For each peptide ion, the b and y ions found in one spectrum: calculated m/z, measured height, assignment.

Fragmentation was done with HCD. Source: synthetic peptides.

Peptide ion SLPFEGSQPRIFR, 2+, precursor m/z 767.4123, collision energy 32
mass_to_charge 175.119 rel_int 17 ann y1+,
mass_to_charge 201.123 rel_int 6 ann b2+,
mass_to_charge 298.176 rel_int 2 ann b3+,
mass_to_charge 322.187 rel_int 2 ann y2+,
mass_to_charge 480.772 rel_int 27 ann y8++,
mass_to_charge 667.354 rel_int 100 ann y11++,
mass_to_charge 688.425 rel_int 5 ann y5+,
mass_to_charge 723.896 rel_int 1 ann y12++,
mass_to_charge 960.537 rel_int 6 ann y8+,
mass_to_charge 1089.580 rel_int 2 ann y9+,
mass_to_charge 1236.648 rel_int 3 ann y10+,
mass_to_charge 1333.701 rel_int 3 ann y11+,
mass_to_charge 1359.706 rel_int 6 ann b12+

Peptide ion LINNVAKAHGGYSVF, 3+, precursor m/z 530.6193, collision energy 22
mass_to_charge 166.086 rel_int 100 ann y1+,
mass_to_charge 227.175 rel_int 6 ann b2+,
mass_to_charge 265.155 rel_int 3 ann y2+,
mass_to_charge 341.218 rel_int 2 ann b3+,
mass_to_charge 455.261 rel_int 2 ann b4+,
mass_to_charge 538.304 rel_int 1 ann b11++,
mass_to_charge 554.330 rel_int 8 ann b5+,
mass_to_charge 619.836 rel_int 8 ann b12++,
mass_to_charge 625.367 rel_int 1 ann b6+,
mass_to_charge 663.352 rel_int 39 ann b13++,
mass_to_charge 682.341 rel_int 5 ann y13++,
mass_to_charge 712.886 rel_int 53 ann b14++

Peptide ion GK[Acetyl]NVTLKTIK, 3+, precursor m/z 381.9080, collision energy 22
mass_to_charge 147.113 rel_int 8 ann y1+,
mass_to_charge 228.134 rel_int 22 ann b2+,
mass_to_charge 245.173 rel_int 2 ann y4++,
mass_to_charge 260.197 rel_int 1 ann y2+,
mass_to_charge 271.650 rel_int 2 ann b5++,
mass_to_charge 301.715 rel_int 2 ann y5++,
mass_to_charge 342.177 rel_int 6 ann b3+,
mass_to_charge 352.239 rel_int 10 ann y6++,
mass_to_charge 361.245 rel_int 6 ann y3+,
mass_to_charge 401.773 rel_int 13 ann y7++,
mass_to_charge 441.246 rel_int 5 ann b4+,
mass_to_charge 442.764 rel_int 3 ann b8++,
mass_to_charge 458.795 rel_int 100 ann y8++,
mass_to_charge 489.340 rel_int 7 ann y4+,
mass_to_charge 499.306 rel_int 1 ann b9++,
mass_to_charge 542.293 rel_int 2 ann b5+,
mass_to_charge 543.848 rel_int 6 ann y9++,
mass_to_charge 602.424 rel_int 9 ann y5+,
mass_to_charge 655.377 rel_int 1 ann b6+,
mass_to_charge 703.471 rel_int 29 ann y6+,
mass_to_charge 884.520 rel_int 3 ann b8+

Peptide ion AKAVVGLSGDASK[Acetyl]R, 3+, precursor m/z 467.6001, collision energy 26
mass_to_charge 175.119 rel_int 11 ann y1+,
mass_to_charge 200.139 rel_int 12 ann b2+,
mass_to_charge 216.632 rel_int 5 ann y3++,
mass_to_charge 252.150 rel_int 19 ann y4++,
mass_to_charge 271.176 rel_int 4 ann b3+,
mass_to_charge 309.664 rel_int 11 ann y5++,
mass_to_charge 320.213 rel_int 6 ann b7++,
mass_to_charge 338.175 rel_int 12 ann y6++,
mass_to_charge 345.224 rel_int 19 ann y2+,
mass_to_charge 363.729 rel_int 11 ann b8++,
mass_to_charge 370.245 rel_int 16 ann b4+,
mass_to_charge 381.691 rel_int 35 ann y7++,
mass_to_charge 392.240 rel_int 2 ann b9++,
mass_to_charge 432.257 rel_int 100 ann y3+,
mass_to_charge 438.233 rel_int 3 ann y8++,
mass_to_charge 449.753 rel_int 3 ann b10++,
mass_to_charge 466.743 rel_int 2 ann y9++,
mass_to_charge 469.313 rel_int 26 ann b5+,
mass_to_charge 485.272 rel_int 3 ann b11++,
mass_to_charge 503.294 rel_int 97 ann y4+,
mass_to_charge 516.278 rel_int 4 ann y10++,
mass_to_charge 526.335 rel_int 56 ann b6+,
mass_to_charge 618.321 rel_int 64 ann y5+,
mass_to_charge 639.419 rel_int 57 ann b7+,
mass_to_charge 665.378 rel_int 1 ann y13++,
mass_to_charge 675.342 rel_int 91 ann y6+,
mass_to_charge 726.451 rel_int 10 ann b8+,
mass_to_charge 762.374 rel_int 75 ann y7+,
mass_to_charge 783.472 rel_int 3 ann b9+,
mass_to_charge 875.458 rel_int 1 ann y8+,
mass_to_charge 898.499 rel_int 9 ann b10+,
mass_to_charge 932.480 rel_int 3 ann y9+

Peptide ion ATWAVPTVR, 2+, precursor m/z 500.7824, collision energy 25
mass_to_charge 173.092 rel_int 10 ann b2+,
mass_to_charge 175.119 rel_int 2 ann y1+,
mass_to_charge 359.171 rel_int 12 ann b3+,
mass_to_charge 375.235 rel_int 2 ann y3+,
mass_to_charge 414.740 rel_int 28 ann y7++,
mass_to_charge 430.208 rel_int 23 ann b4+,
mass_to_charge 465.264 rel_int 3 ann y8++,
mass_to_charge 472.288 rel_int 100 ann y4+,
mass_to_charge 529.277 rel_int 8 ann b5+,
mass_to_charge 571.356 rel_int 44 ann y5+,
mass_to_charge 642.393 rel_int 58 ann y6+,
mass_to_charge 828.473 rel_int 32 ann y7+

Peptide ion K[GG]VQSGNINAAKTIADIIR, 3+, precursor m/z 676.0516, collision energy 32
mass_to_charge 175.119 rel_int 17 ann y1+,
mass_to_charge 288.203 rel_int 5 ann y2+,
mass_to_charge 342.214 rel_int 26 ann b2+,
mass_to_charge 401.287 rel_int 35 ann y3+,
mass_to_charge 421.230 rel_int 3 ann b7++,
mass_to_charge 465.293 rel_int 9 ann y8++,
mass_to_charge 470.272 rel_int 16 ann b3+,
mass_to_charge 478.251 rel_int 5 ann b8++,
mass_to_charge 500.811 rel_int 5 ann y9++,
mass_to_charge 513.770 rel_int 5 ann b9++,
mass_to_charge 516.314 rel_int 11 ann y4+,
mass_to_charge 536.330 rel_int 5 ann y10++,
mass_to_charge 557.304 rel_int 5 ann b4+,
mass_to_charge 587.351 rel_int 37 ann y5+,
mass_to_charge 593.351 rel_int 15 ann y11++,
mass_to_charge 614.326 rel_int 4 ann b5+,
mass_to_charge 649.893 rel_int 8 ann y12++,
mass_to_charge 700.435 rel_int 34 ann y6+,
mass_to_charge 706.915 rel_int 4 ann y13++,
mass_to_charge 728.369 rel_int 13 ann b6+,
mass_to_charge 735.425 rel_int 26 ann y14++,
mass_to_charge 778.941 rel_int 71 ann y15++,
mass_to_charge 801.483 rel_int 100 ann y7+,
mass_to_charge 813.434 rel_int 3 ann b15++,
mass_to_charge 841.453 rel_int 10 ann b7+,
mass_to_charge 842.971 rel_int 100 ann y16++,
mass_to_charge 892.505 rel_int 33 ann y17++,
mass_to_charge 929.578 rel_int 49 ann y8+,
mass_to_charge 955.496 rel_int 3 ann b8+,
mass_to_charge 1000.615 rel_int 41 ann y9+,
mass_to_charge 1026.533 rel_int 4 ann b9+,
mass_to_charge 1071.652 rel_int 28 ann y10+,
mass_to_charge 1097.570 rel_int 7 ann b10+,
mass_to_charge 1185.695 rel_int 37 ann y11+,
mass_to_charge 1298.779 rel_int 6 ann y12+,
mass_to_charge 1556.875 rel_int 3 ann y15+

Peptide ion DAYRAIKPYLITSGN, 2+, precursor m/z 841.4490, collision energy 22
mass_to_charge 133.061 rel_int 4 ann y1+,
mass_to_charge 190.082 rel_int 5 ann y2+,
mass_to_charge 277.114 rel_int 7 ann y3+,
mass_to_charge 378.162 rel_int 33 ann y4+,
mass_to_charge 491.246 rel_int 22 ann y5+,
mass_to_charge 506.236 rel_int 6 ann b4+,
mass_to_charge 539.788 rel_int 2 ann b9++,
mass_to_charge 577.273 rel_int 5 ann b5+,
mass_to_charge 596.330 rel_int 6 ann b10++,
mass_to_charge 604.330 rel_int 7 ann y6+,
mass_to_charge 652.872 rel_int 42 ann b11++,
mass_to_charge 690.357 rel_int 58 ann b6+,
mass_to_charge 703.396 rel_int 33 ann b12++,
mass_to_charge 746.912 rel_int 29 ann b13++,
mass_to_charge 748.417 rel_int 3 ann y13++,
mass_to_charge 775.422 rel_int 35 ann b14++,
mass_to_charge 783.936 rel_int 26 ann y14++,
mass_to_charge 818.452 rel_int 100 ann b7+,
mass_to_charge 864.446 rel_int 64 ann y8+,
mass_to_charge 915.505 rel_int 3 ann b8+,
mass_to_charge 992.541 rel_int 10 ann y9+,
mass_to_charge 1078.568 rel_int 6 ann b9+,
mass_to_charge 1191.652 rel_int 13 ann b10+,
mass_to_charge 1304.736 rel_int 17 ann b11+

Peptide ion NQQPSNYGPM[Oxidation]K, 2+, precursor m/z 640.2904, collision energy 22
mass_to_charge 147.113 rel_int 3 ann y1+,
mass_to_charge 243.109 rel_int 67 ann b2+,
mass_to_charge 371.167 rel_int 66 ann b3+,
mass_to_charge 391.201 rel_int 5 ann y3+,
mass_to_charge 448.222 rel_int 11 ann y4+,
mass_to_charge 455.210 rel_int 6 ann y8++,
mass_to_charge 519.240 rel_int 11 ann y9++,
mass_to_charge 583.269 rel_int 7 ann y10++,
mass_to_charge 611.286 rel_int 5 ann y5+,
mass_to_charge 669.295 rel_int 1 ann b6+,
mass_to_charge 725.329 rel_int 2 ann y6+,
mass_to_charge 812.361 rel_int 3 ann y7+,
mass_to_charge 832.358 rel_int 3 ann b7+,
mass_to_charge 909.413 rel_int 100 ann y8+,
mass_to_charge 1037.472 rel_int 21 ann y9+

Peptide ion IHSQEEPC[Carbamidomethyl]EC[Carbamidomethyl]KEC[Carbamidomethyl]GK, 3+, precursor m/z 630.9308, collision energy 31
mass_to_charge 147.113 rel_int 2 ann y1+,
mass_to_charge 204.134 rel_int 5 ann y2+,
mass_to_charge 251.150 rel_int 65 ann b2+,
mass_to_charge 338.182 rel_int 7 ann b3+,
mass_to_charge 364.165 rel_int 11 ann y3+,
mass_to_charge 391.170 rel_int 6 ann y6++,
mass_to_charge 466.241 rel_int 4 ann b4+,
mass_to_charge 493.208 rel_int 7 ann y4+,
mass_to_charge 535.707 rel_int 2 ann y8++,
mass_to_charge 584.233 rel_int 50 ann y9++,
mass_to_charge 595.283 rel_int 8 ann b5+,
mass_to_charge 621.302 rel_int 6 ann y5+,
mass_to_charge 648.755 rel_int 5 ann y10++,
mass_to_charge 713.276 rel_int 8 ann y11++,
mass_to_charge 724.326 rel_int 21 ann b6+,
mass_to_charge 777.305 rel_int 9 ann y12++,
mass_to_charge 781.333 rel_int 12 ann y6+,
mass_to_charge 820.821 rel_int 100 ann y13++,
mass_to_charge 889.351 rel_int 6 ann y14++,
mass_to_charge 910.376 rel_int 11 ann y7+,
mass_to_charge 1070.406 rel_int 5 ann y8+,
mass_to_charge 1167.459 rel_int 33 ann y9+,
mass_to_charge 1296.502 rel_int 2 ann y10+,
mass_to_charge 1425.544 rel_int 2 ann y11+